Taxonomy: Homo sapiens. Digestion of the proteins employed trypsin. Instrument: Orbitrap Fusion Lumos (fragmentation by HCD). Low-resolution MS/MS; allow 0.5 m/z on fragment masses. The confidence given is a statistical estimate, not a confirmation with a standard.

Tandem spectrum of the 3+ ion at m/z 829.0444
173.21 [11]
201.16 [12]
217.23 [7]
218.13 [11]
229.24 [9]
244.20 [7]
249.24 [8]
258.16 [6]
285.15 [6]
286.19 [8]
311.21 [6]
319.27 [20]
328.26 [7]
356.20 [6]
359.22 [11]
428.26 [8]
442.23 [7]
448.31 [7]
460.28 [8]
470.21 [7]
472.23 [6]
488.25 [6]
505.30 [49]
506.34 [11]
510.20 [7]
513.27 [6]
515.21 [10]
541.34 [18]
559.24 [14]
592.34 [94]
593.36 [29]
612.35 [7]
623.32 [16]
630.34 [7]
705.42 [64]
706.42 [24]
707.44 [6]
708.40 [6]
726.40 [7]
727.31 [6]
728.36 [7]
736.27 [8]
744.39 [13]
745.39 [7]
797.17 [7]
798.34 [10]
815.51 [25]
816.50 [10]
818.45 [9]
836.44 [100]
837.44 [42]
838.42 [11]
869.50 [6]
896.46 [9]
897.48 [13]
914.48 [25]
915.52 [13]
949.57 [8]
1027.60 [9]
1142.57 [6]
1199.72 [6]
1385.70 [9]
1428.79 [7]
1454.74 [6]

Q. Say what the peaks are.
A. 836.44: y8; 592.34: y6; 705.42: y7; 505.30: y5; 837.44: y8 isotope; 593.36: y6 isotope; 914.48: b10; 815.51: b9; 706.42: y7 isotope; 319.27: y3; 541.34: b6-H2O; 559.24: b6; 915.52: b10 isotope; 897.48: b10-NH3; 744.39: b8; 201.16: b2; 506.34: y5 isotope; 173.21: a2 or b4²⁺; 218.13: y2; 798.34: b9-NH3; 816.50: b9 isotope; 818.45: y8-H2O; 896.46: b10-H2O; 1027.60: b11; 1385.70: b15; 949.57: y9; 460.28: b5; 448.31: y4; 726.40: b8-H2O; 745.39: b8 isotope; 630.34: b7; 612.35: b7-H2O; 442.23: b5-H2O; 488.25: y5-NH3; 258.16: b3; 1199.72: b13; 1142.57: b12

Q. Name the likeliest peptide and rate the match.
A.
1. AEGSDVANAVLDGADC(triox)IMLSGETAK - 85%

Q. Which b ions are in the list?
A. b2, b3, b5, b6, b7, b8, b9, b10, b11, b12, b13 and b15.

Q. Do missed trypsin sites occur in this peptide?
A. There are none.

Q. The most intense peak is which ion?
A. That's y8 at m/z 836.44, in other words the last 8 residues (MLSGETAK), charge 1+.

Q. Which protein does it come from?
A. Pyruvate kinase PKM (PKM, P14618), residues 343 to 367.